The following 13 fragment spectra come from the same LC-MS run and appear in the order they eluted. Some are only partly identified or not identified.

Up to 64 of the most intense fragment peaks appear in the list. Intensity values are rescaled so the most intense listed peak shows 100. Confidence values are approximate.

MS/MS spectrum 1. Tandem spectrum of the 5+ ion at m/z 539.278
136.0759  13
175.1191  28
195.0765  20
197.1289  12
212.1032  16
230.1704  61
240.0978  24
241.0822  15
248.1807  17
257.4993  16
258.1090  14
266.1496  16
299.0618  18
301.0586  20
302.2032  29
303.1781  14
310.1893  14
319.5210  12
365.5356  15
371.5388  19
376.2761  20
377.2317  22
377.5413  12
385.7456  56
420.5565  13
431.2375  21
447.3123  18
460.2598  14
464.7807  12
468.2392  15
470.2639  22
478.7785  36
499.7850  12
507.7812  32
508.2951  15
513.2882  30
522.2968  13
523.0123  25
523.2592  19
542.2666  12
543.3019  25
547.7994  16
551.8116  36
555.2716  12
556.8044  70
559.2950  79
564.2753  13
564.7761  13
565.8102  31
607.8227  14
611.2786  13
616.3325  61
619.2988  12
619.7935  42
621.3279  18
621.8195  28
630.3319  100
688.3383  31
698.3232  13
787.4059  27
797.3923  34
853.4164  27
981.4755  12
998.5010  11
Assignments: 175.12 [y(1)], 230.17 [whole tag], 240.10 [internal-QE-H2O], 257.50 [b(4)³⁺], 258.11 [internal-QE], 303.18 [y(2)], 319.52 [b(6)³⁺], 377.23 [b(4)-NH3²⁺], 377.54 [b(8)³⁺], 385.75 [b(4)²⁺], 420.56 [b(9)³⁺], 431.24 [y(3)], 470.26 [b(6)-NH3²⁺], 478.78 [b(6)²⁺], 513.29 [b(7)-H2O²⁺], 522.30 [b(7)²⁺], 542.27 [y(4)-NH3], 556.80 [b(8)-H2O²⁺], 559.30 [y(4)], 565.81 [b(8)²⁺], 621.33 [b(9)-H2O²⁺], 621.82 [b(9)-NH3²⁺], 630.33 [b(9)²⁺], 688.34 [y(5)], 787.41 [y(6)], 998.50 [y(8)-CH4SO]
Best hit: [TMT6plex]-RRLDGESSELQEQM[Oxidation]VEQQQR as its M+1 isotope - fairly high
Mods: a TMT 6/10/11-plex tag on the N-terminus and oxidation on M14
Protein match: Myosin-14 (MYH14, Q7Z406)

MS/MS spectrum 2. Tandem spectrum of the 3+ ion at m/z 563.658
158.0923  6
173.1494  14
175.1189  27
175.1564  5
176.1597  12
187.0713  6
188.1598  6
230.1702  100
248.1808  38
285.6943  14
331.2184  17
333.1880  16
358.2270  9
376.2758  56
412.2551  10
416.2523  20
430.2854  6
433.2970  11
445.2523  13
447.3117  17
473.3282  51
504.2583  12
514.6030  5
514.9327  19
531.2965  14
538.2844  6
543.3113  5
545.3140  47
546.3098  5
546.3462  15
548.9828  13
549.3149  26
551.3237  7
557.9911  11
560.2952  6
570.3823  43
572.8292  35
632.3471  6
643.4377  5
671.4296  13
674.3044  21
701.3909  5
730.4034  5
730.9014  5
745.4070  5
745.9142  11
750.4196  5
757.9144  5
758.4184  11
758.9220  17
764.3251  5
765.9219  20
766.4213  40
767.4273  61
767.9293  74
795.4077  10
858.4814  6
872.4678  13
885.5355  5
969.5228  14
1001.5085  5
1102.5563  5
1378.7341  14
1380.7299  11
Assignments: 230.17 [whole tag], 285.69 [y(3)²⁺], 331.22 [b(1)], 376.28 [y(1)], 430.29 [b(2)], 445.25 [b(6)²⁺], 473.33 [y(2)], 545.31 [b(3)], 560.30 [b(8)²⁺], 570.38 [y(3)], 572.83 [y(8)²⁺], 632.35 [b(4)], 671.43 [y(4)], 872.47 [b(6)-NH3], 1001.51 [b(7)-NH3], 1102.56 [b(8)-NH3]
Best hit: [TMT6plex]-TVN[Deamidated]STRETPPK[TMT6plex] - high
Mods: a TMT 6/10/11-plex tag on the N-terminus, deamidation on N3 and a TMT 6/10/11-plex tag on K11
Protein match: Heterochromatin protein 1-binding protein 3 (HP1BP3, Q5SSJ5)

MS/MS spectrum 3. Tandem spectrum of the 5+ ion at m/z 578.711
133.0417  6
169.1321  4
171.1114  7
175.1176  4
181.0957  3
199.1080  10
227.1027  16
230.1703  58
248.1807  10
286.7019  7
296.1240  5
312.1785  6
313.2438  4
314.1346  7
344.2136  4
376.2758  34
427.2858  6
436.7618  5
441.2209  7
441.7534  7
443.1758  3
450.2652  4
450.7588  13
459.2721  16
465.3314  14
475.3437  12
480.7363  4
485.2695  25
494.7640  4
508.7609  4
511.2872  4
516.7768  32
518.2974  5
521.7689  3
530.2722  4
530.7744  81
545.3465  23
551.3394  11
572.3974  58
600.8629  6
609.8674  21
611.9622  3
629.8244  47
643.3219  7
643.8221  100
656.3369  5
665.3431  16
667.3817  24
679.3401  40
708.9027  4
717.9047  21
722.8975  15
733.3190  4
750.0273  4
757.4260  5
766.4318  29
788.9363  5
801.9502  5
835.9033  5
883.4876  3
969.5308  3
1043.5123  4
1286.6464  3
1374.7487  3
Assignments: 133.04 [immonium C(cam)], 171.11 [internal-PT-CO], 181.10 [internal-PT-H2O], 199.11 [internal-PT], 227.10 [internal-PE], 230.17 [whole tag], 286.70 [y(3)²⁺], 296.12 [internal-PTD-H2O], 314.13 [internal-PTD], 344.21 [b(1)], 376.28 [y(1)], 441.75 [b(6)-H2O²⁺], 443.18 [internal-PTDE], 450.76 [b(6)²⁺], 465.33 [y(4)²⁺], 475.34 [y(2)], 511.29 [y(9)³⁺], 518.30 [internal-C[Carbamidomethyl]K[TMT6plex]], 521.77 [b(7)-H2O²⁺], 530.77 [b(7)²⁺], 545.35 [y(5)²⁺], 572.40 [y(3)], 600.86 [y(6)-H2O²⁺], 609.87 [y(6)²⁺], 643.82 [b(9)²⁺], 667.38 [y(7)²⁺], 679.34 [b(10)²⁺], 708.90 [y(8)-H2O²⁺], 717.90 [y(8)²⁺], 757.43 [y(9)-H2O²⁺], 766.43 [y(9)²⁺], 801.95 [y(10)²⁺], 835.90 [b(13)²⁺], 883.49 [b(6)-NH3], 1043.51 [b(7)-NH3], 1286.65 [b(9)]
Best hit: [TMT6plex]-NLREGTC[Carbamidomethyl]PEAPTDEC[Carbamidomethyl]K[TMT6plex]PVK[TMT6plex] as its M+1 isotope - high
Mods: a TMT 6/10/11-plex tag on the N-terminus, carbamidomethylation on C7, carbamidomethylation on C15, a TMT 6/10/11-plex tag on K16 and a TMT 6/10/11-plex tag on K19
Protein match: Serotransferrin (TF, P02787)

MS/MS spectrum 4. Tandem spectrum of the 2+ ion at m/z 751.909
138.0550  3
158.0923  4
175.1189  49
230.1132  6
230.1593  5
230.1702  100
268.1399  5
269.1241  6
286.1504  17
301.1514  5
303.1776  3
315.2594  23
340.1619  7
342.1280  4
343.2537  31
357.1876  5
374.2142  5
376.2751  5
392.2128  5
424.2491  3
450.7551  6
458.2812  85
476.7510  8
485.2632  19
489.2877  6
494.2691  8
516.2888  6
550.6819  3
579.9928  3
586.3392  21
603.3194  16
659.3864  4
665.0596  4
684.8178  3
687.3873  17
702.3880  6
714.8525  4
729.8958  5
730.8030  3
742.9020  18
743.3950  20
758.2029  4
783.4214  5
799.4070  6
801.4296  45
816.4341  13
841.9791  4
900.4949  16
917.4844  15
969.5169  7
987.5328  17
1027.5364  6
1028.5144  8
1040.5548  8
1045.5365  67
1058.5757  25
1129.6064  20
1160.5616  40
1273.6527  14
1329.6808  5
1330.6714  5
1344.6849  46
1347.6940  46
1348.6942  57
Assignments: 158.09 [y(1)-NH3], 175.12 [y(1)], 230.11 [internal-QT], 230.17 [whole tag], 286.15 [y(2)-NH3], 301.15 [internal-NVS], 303.18 [y(2)], 315.26 [a(1)], 343.25 [b(1)], 357.19 [y(3)-NH3], 374.21 [y(3)], 458.28 [b(2)], 516.29 [y(5)], 586.34 [b(3)], 603.32 [y(6)], 687.39 [b(4)], 702.39 [y(7)], 742.90 [prec-H2O²⁺], 743.40 [prec-NH3²⁺], 783.42 [b(5)-H2O], 799.41 [y(8)-NH3], 801.43 [b(5)], 816.43 [y(8)], 900.49 [b(6)], 917.48 [y(9)], 969.52 [b(7)-H2O], 987.53 [b(7)], 1027.54 [y(10)-H2O], 1028.51 [y(10)-NH3], 1040.55 [b(8)-H2O], 1045.54 [y(10)], 1058.58 [b(8)], 1129.61 [b(9)], 1160.56 [y(11)]
Best hit: [TMT6plex]-LDQTNVSAAAQR - high
Mods: a TMT 6/10/11-plex tag on the N-terminus
Protein match: Heterogeneous nuclear ribonucleoprotein U (HNRNPU, Q00839)
Peptide ends: one end was not made by the enzyme

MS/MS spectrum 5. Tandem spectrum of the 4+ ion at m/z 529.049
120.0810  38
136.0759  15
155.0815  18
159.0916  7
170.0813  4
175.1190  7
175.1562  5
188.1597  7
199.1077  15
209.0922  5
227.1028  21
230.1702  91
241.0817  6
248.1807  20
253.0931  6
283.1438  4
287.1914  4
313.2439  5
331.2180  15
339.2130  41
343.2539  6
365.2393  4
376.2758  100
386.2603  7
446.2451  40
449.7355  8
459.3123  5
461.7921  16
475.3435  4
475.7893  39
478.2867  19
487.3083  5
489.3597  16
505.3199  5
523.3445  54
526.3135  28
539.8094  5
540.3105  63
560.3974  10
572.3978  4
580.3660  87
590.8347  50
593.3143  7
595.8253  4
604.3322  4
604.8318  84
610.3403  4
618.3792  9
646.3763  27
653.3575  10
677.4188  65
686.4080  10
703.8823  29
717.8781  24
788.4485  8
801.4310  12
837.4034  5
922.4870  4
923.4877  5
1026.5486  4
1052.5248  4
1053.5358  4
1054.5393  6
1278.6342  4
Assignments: 120.08 [immonium F], 155.08 [internal-PG], 199.11 [internal-EP-CO], 209.09 [internal-EP-H2O], 227.10 [internal-EP], 230.17 [whole tag], 331.22 [b(1)], 339.21 [y(4)²⁺], 376.28 [y(1)], 446.25 [b(2)], 459.31 [internal-K[TMT6plex]E-CO], 475.79 [b(4)²⁺], 487.31 [internal-K[TMT6plex]E], 523.34 [y(2)], 540.31 [b(5)²⁺], 580.37 [y(3)], 593.31 [b(3)], 595.83 [b(6)-H2O²⁺], 604.83 [b(6)²⁺], 653.36 [b(7)²⁺], 677.42 [y(4)], 717.88 [b(8)²⁺], 788.45 [y(5)-H2O]
Best hit: [TMT6plex]-TDFK[TMT6plex]EEPEPGFK[TMT6plex] as its M+2 isotope - high
Mods: a TMT 6/10/11-plex tag on the N-terminus, a TMT 6/10/11-plex tag on K4 and a TMT 6/10/11-plex tag on K12
Protein match: Glutamine--tRNA ligase (QARS1, P47897)

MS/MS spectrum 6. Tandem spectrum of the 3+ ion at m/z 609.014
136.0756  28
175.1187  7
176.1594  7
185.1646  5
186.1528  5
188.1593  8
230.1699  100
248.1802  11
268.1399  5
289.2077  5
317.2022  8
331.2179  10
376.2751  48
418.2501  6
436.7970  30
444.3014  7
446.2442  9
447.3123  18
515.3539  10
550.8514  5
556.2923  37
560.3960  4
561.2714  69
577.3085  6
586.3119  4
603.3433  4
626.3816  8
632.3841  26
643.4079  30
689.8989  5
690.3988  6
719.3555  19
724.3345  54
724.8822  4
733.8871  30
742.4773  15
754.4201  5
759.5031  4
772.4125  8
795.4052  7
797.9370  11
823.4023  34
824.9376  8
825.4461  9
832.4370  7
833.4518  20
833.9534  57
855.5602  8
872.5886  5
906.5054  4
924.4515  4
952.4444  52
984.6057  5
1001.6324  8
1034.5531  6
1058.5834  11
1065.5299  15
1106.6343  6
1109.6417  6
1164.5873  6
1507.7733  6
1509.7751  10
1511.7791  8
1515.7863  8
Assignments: 136.08 [immonium Y], 230.17 [whole tag], 289.21 [a(1)], 317.20 [b(1)], 376.28 [y(1)], 418.25 [a(2)], 436.80 [y(5)²⁺], 446.24 [b(2)], 515.35 [y(2)-NH3], 550.85 [y(7)²⁺], 561.27 [b(3)], 632.38 [y(8)²⁺], 643.41 [y(3)-NH3], 689.90 [y(9)²⁺], 690.40 [y(9)²⁺ M+1], 724.33 [b(4)], 724.88 [b(10)²⁺], 742.48 [y(4)-NH3], 754.42 [y(10)²⁺], 759.50 [y(4)], 795.41 [a(5)], 823.40 [b(5)], 855.56 [y(5)-NH3], 872.59 [y(5)], 924.45 [a(6)], 952.44 [b(6)], 984.61 [y(6)-NH3], 1001.63 [y(6)], 1065.53 [b(7)], 1164.59 [b(8)]
Best hit: [TMT6plex]-SEDYVELVQRK[TMT6plex] as its M+1 isotope - high
Mods: a TMT 6/10/11-plex tag on the N-terminus and a TMT 6/10/11-plex tag on K11
Protein match: Multifunctional procollagen lysine hydroxylase and glycosyltransferase LH3 (PLOD3, O60568)

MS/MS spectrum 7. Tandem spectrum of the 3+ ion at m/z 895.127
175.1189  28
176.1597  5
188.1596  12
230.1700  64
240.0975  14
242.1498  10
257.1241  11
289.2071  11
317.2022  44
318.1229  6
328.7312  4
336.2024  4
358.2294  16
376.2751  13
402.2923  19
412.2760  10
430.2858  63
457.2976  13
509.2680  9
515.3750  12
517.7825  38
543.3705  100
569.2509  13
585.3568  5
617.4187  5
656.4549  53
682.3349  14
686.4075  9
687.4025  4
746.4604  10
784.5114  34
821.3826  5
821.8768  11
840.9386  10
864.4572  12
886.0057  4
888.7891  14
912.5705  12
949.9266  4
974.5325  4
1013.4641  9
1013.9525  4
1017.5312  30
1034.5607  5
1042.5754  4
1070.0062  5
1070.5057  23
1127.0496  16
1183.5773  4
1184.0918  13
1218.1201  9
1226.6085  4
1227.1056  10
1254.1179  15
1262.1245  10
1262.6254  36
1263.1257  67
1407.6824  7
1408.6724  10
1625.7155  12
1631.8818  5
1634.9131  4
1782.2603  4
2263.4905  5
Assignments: 175.12 [y(1)], 230.17 [whole tag], 242.15 [internal-IQ], 257.12 [internal-QQ], 289.21 [a(1)], 317.20 [b(1)], 318.12 [y(2)-NH3], 402.29 [a(2)], 412.28 [b(2)-H2O], 430.29 [b(2)], 509.27 [y(8)-NH3²⁺], 515.38 [a(3)], 517.78 [y(8)²⁺], 543.37 [b(3)], 569.25 [y(4)], 656.45 [b(4)], 682.33 [y(5)], 784.51 [b(5)], 821.38 [y(14)²⁺], 821.88 [y(14)²⁺ M+1], 888.79 [prec-NH3³⁺], 912.57 [b(6)], 1013.46 [y(17)²⁺], 1017.53 [y(8)-NH3], 1034.56 [y(8)], 1070.01 [y(18)²⁺], 1070.51 [y(18)²⁺ M+1]
Best hit: [TMT6plex]-SLIIQQQGC[Carbamidomethyl]SSSEPVRLAYC[Carbamidomethyl]R as its M+2 isotope - low; or [TMT6plex]-SLIIQQQ[Deamidated]GC[Carbamidomethyl]SSSEPVRLAYC[Carbamidomethyl]R as its M+1 isotope - low
A deamidated peptide is hard to tell from a heavier isotope of the unmodified one.
Protein match: Mucin-5AC (MUC5AC, P98088)

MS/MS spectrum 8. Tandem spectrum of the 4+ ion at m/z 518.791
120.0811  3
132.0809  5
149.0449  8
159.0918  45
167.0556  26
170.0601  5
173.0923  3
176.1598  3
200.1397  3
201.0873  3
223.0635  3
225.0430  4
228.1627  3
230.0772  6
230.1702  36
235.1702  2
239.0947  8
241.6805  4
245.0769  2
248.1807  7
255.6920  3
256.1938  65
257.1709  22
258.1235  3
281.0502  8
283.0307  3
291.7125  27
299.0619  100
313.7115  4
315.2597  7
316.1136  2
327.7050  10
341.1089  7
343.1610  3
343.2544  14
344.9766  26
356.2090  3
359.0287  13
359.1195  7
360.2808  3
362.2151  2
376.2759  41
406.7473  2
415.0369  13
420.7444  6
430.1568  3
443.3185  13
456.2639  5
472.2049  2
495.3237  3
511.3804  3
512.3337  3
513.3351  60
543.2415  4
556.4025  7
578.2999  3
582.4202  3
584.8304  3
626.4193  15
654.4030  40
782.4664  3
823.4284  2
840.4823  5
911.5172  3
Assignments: -
Best hit: no peptide assigned

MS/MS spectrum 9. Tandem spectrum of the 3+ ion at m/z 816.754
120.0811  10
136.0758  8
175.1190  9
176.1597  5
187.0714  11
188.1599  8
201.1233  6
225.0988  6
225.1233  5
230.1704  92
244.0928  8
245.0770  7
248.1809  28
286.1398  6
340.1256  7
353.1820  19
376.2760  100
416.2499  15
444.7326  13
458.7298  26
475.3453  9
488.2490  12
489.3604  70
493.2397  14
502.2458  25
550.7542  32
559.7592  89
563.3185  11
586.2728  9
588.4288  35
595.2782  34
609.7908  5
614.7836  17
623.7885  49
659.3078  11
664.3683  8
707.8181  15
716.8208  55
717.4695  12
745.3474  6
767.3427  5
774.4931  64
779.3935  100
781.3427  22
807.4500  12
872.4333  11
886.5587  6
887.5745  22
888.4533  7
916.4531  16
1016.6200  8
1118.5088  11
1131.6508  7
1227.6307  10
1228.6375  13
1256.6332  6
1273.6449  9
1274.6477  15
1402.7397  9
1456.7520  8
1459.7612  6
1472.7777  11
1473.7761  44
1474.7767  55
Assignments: 120.08 [immonium F], 187.07 [internal-DA], 225.10 [internal-HS], 230.17 [whole tag], 244.09 [internal-DAG], 245.08 [internal-DE], 286.14 [internal-GEV], 340.13 [internal-DHS], 376.28 [y(1)], 416.25 [b(1)], 458.73 [b(5)²⁺], 489.36 [y(2)], 493.24 [b(6)-H2O²⁺], 502.25 [b(6)²⁺], 550.75 [b(7)-H2O²⁺], 559.76 [b(7)²⁺], 563.32 [b(2)], 586.27 [b(8)-H2O²⁺], 588.43 [y(3)], 595.28 [b(8)²⁺], 614.78 [b(9)-H2O²⁺], 623.79 [b(9)²⁺], 659.31 [b(10)²⁺], 664.37 [b(3)], 707.82 [b(11)-H2O²⁺], 716.82 [b(11)²⁺], 717.47 [y(4)], 774.49 [y(5)], 779.39 [b(4)], 781.34 [b(12)²⁺], 887.57 [y(6)], 888.45 [a(5)], 916.45 [b(5)], 1016.62 [y(7)], 1118.51 [b(7)], 1131.65 [y(8)]
Best hit: [TMT6plex]-WFTDHSDAGADELGEVIK[TMT6plex] - high
Mods: a TMT 6/10/11-plex tag on the N-terminus and a TMT 6/10/11-plex tag on K18
Protein match: Protein SET (SET, Q01105)
Peptide ends: one end was not made by the enzyme

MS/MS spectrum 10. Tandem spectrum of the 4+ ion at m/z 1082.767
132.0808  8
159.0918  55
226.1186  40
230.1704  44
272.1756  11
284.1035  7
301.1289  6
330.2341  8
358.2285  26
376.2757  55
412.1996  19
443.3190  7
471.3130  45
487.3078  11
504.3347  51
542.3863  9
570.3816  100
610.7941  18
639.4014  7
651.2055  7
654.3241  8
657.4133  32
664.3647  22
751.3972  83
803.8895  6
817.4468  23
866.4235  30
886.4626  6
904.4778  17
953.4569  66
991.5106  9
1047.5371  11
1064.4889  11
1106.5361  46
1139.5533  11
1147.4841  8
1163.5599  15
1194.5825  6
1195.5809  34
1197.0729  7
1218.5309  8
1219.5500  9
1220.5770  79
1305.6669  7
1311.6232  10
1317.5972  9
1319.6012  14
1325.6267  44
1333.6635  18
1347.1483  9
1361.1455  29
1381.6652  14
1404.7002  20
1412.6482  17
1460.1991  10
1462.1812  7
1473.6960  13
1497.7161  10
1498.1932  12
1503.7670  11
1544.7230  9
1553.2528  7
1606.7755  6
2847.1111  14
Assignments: 159.09 [immonium W], 226.12 [internal-PQ], 230.17 [whole tag], 301.13 [internal-WN], 330.23 [a(1)], 358.23 [b(1)], 376.28 [y(1)], 412.20 [internal-PQW], 443.32 [a(2)], 471.31 [b(2)], 487.31 [y(2)-NH3], 504.33 [y(2)], 542.39 [a(3)], 570.38 [b(3)], 639.40 [b(4)-H2O], 654.32 [internal-PQWLE], 657.41 [b(4)], 664.36 [y(3)], 751.40 [y(4)], 803.89 [y(11)²⁺], 817.45 [b(5)], 866.42 [y(5)], 886.46 [b(6)-H2O], 904.48 [b(6)], 953.46 [y(6)], 991.51 [b(7)], 1064.49 [y(7)-H2O], 1106.54 [b(8)], 1139.55 [y(17)²⁺], 1163.56 [b(9)], 1195.58 [y(8)], 1197.07 [y(18)²⁺], 1220.58 [b(10)], 1305.67 [a(11)], 1319.60 [y(20)²⁺], 1325.63 [b(22)²⁺], 1333.66 [b(11)], 1361.15 [b(23)²⁺], 1381.67 [y(9)], 1404.70 [b(12)], 1412.65 [y(21)²⁺], 1462.18 [y(22)²⁺], 1473.70 [b(25)²⁺], 1503.77 [b(13)], 1606.78 [y(11)]
Best hit: [TMT6plex]-QLVSC[Carbamidomethyl]SSDGGIAVWNMDVSREEAPQWLESDSC[Carbamidomethyl]QK[TMT6plex] as its M+1 isotope - high
Mods: a TMT 6/10/11-plex tag on the N-terminus, carbamidomethylation on C5, carbamidomethylation on C32 and a TMT 6/10/11-plex tag on K34
Protein match: WD repeat and FYVE domain-containing protein 1 (WDFY1, Q8IWB7)

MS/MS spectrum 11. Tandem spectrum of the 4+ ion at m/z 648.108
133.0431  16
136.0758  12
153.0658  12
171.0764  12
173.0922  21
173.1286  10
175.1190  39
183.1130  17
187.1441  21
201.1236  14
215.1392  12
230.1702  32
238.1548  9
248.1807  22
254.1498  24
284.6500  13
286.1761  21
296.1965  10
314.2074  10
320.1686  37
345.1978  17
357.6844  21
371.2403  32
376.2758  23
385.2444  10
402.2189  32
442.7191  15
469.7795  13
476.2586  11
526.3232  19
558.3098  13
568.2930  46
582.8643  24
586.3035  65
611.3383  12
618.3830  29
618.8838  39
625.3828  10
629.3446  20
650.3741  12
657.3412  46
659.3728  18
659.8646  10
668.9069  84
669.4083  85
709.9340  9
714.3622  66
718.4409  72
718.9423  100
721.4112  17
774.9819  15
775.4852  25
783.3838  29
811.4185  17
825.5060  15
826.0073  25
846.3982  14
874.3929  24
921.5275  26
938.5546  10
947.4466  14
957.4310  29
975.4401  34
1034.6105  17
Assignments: 133.04 [immonium C(cam)], 175.12 [y(1)], 230.17 [whole tag], 286.18 [internal-TAL], 296.20 [internal-TIV-H2O], 314.21 [internal-TIV], 345.20 [b(1)], 371.24 [y(3)], 385.24 [internal-IVTA], 402.22 [b(2)], 558.31 [a(4)], 568.29 [b(4)-H2O], 586.30 [b(4)], 629.34 [a(5)], 657.34 [b(5)], 714.36 [b(6)], 846.40 [a(7)], 874.39 [b(7)], 938.55 [y(9)-CH4SO], 947.45 [a(8)], 957.43 [b(8)-H2O], 975.44 [b(8)]
Best hit: [TMT6plex]-DGPSAGC[Carbamidomethyl]TIVTALLSLAM[Oxidation]GRPVR as its M+2 isotope - fairly high
Mods: a TMT 6/10/11-plex tag on the N-terminus, carbamidomethylation on C7 and oxidation on M18
Protein match: Lon protease homolog, mitochondrial (LONP1, P36776)

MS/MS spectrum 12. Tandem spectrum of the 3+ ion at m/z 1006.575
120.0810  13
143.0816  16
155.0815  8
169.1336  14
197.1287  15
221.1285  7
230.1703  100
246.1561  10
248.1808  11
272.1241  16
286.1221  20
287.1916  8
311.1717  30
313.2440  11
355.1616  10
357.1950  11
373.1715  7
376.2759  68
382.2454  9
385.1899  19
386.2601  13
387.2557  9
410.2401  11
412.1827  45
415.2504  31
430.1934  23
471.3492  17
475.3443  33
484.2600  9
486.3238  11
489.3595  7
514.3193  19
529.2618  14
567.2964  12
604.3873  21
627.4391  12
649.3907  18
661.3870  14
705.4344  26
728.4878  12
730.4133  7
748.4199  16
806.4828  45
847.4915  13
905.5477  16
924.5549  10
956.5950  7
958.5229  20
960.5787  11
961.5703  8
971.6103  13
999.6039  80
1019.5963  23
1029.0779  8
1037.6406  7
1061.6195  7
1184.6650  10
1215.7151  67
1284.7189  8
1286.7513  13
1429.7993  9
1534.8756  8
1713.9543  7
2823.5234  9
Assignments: 120.08 [immonium F], 230.17 [whole tag], 287.19 [b(1)], 376.28 [y(1)], 387.26 [a(2)], 415.25 [b(2)], 471.35 [y(2)-H2O], 486.32 [a(3)], 489.36 [y(2)], 514.32 [b(3)], 649.39 [y(3)], 661.39 [b(4)], 730.41 [b(5)-H2O], 748.42 [b(5)], 847.49 [b(6)], 958.52 [y(6)], 960.58 [b(7)], 1061.62 [b(8)], 1713.95 [y(14)]
Best hit: [TMT6plex]-GQVFSVLTQLGASATLVRPPDC[Carbamidomethyl]IK[TMT6plex] as its M+2 isotope - fairly high; or [TMT6plex]-GQVFSVLTQ[Deamidated]LGASATLVRPPDC[Carbamidomethyl]IK[TMT6plex] as its M+1 isotope - very low
A deamidated peptide is hard to tell from a heavier isotope of the unmodified one.
Mods: a TMT 6/10/11-plex tag on the N-terminus, carbamidomethylation on C22 and a TMT 6/10/11-plex tag on K24
Protein match: Neurobeachin-like protein 2 (NBEAL2, Q6ZNJ1)

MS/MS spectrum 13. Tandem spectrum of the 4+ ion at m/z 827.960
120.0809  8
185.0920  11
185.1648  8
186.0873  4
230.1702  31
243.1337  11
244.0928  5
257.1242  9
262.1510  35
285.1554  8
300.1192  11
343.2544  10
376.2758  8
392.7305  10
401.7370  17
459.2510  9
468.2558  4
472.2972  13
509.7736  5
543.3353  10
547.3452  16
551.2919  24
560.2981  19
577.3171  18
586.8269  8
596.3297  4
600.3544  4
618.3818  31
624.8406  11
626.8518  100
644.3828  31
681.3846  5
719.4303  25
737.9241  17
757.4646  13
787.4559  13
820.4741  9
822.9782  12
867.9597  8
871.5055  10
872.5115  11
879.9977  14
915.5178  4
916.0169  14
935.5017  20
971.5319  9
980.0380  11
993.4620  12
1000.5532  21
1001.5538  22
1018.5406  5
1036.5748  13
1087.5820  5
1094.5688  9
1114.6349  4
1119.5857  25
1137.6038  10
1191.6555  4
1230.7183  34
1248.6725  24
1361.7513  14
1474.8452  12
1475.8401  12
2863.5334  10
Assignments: 120.08 [immonium F], 230.17 [whole tag], 257.12 [internal-ANA], 262.15 [y(2)], 285.16 [internal-NAV], 547.35 [b(3)], 596.33 [y(8)²⁺], 618.38 [b(4)], 624.84 [y(9)²⁺], 681.38 [y(10)²⁺], 719.43 [b(5)], 737.92 [y(11)²⁺], 787.46 [y(12)²⁺], 820.47 [b(6)], 822.98 [y(13)²⁺], 880.00 [y(14)²⁺], 915.52 [y(15)²⁺], 916.02 [y(15)²⁺ M+1], 935.50 [b(7)], 971.53 [y(16)-NH3²⁺], 980.04 [y(16)²⁺], 1018.54 [b(8)-H2O], 1036.57 [y(17)²⁺], 1119.59 [b(9)-H2O], 1137.60 [b(9)], 1191.66 [y(8)], 1248.67 [y(9)], 1361.75 [y(10)], 1474.85 [y(11)], 1475.84 [y(11) M+1]
Best hit: [TMT6plex]-FLGATTDTTVLEANAVLLGIQESK[TMT6plex]DSR as its M+1 isotope - high
Mods: a TMT 6/10/11-plex tag on the N-terminus and a TMT 6/10/11-plex tag on K24
Protein match: Small ribosomal subunit protein bS1m (MRPS28, Q9Y2Q9)

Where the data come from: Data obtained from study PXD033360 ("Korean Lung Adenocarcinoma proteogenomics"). In terms of species, the sample is from Homo sapiens. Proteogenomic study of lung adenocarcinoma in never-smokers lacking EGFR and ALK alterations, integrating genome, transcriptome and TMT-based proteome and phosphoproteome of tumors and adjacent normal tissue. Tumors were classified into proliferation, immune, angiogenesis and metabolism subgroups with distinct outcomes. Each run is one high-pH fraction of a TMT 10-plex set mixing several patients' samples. The digesting enzyme was trypsin. Run on Q Exactive, fragmented with HCD.